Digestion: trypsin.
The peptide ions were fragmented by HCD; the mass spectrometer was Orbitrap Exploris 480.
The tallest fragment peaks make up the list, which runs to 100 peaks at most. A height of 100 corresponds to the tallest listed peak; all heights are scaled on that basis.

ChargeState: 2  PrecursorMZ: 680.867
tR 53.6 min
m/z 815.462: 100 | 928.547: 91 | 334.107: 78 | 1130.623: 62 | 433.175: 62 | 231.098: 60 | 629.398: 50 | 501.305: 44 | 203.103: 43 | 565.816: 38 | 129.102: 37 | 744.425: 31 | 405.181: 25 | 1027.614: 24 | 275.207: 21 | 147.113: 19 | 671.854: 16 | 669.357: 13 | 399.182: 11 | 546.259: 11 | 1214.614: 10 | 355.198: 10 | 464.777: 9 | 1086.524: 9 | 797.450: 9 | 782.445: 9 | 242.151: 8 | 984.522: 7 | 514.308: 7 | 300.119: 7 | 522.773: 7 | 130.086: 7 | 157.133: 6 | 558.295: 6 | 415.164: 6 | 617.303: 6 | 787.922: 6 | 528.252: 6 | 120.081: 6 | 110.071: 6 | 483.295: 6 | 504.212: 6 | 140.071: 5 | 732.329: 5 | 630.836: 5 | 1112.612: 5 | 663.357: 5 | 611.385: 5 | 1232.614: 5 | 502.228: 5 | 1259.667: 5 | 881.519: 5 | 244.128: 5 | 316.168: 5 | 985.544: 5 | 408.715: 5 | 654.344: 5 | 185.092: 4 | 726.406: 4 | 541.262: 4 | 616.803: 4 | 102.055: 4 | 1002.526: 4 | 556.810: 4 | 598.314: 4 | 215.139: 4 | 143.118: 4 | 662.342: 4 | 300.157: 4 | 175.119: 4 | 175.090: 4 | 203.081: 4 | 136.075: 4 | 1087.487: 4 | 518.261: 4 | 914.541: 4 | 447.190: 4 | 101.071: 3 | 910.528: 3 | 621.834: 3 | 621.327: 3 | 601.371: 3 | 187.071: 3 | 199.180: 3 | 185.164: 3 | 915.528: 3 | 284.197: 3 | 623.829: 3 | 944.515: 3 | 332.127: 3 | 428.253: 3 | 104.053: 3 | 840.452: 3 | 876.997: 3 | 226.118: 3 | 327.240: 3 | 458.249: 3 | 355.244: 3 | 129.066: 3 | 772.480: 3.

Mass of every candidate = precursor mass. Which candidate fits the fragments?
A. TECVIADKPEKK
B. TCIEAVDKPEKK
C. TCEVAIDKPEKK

(A)

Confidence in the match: highly likely
Identified fragments: 147.113 [y1], 275.207 [y2], 501.305 [y4], 629.398 [y5], 744.425 [y6], 815.462 [y7], 928.547 [y8], 464.777 [y8 2+], 1027.614 [y9], 514.308 [y9 2+], 1130.623 [y10], 565.816 [y10 2+], 1259.667 [y11], 231.098 [b2], 334.107 [b3], 433.175 [b4], 546.259 [b5], 732.329 [b7], 1214.614 [b11], 129.102 [y1-H2O], 130.086 [y1-NH3], 483.295 [y4-H2O], 611.385 [y5-H2O], 797.450 [y7-H2O], 910.528 [y8-H2O], 1112.612 [y10-H2O], 556.810 [y10-H2O 2+], 621.327 [y11-H2O 2+], 415.164 [b4-H2O], 528.252 [b5-H2O], 203.103 [a2], 405.181 [a4], 518.261 [a5], 671.854 [prec-H2O 2+], 187.071 [internal AD], 244.128 [internal DK], 284.197 [internal VIA], 300.157 [internal IAD], 316.168 [internal CVI], 332.127 [internal ECV], 355.198 [internal KPE], 428.253 [internal IADK], 102.055 [immonium E], 621.834 [y11-H2O 2+ iso1]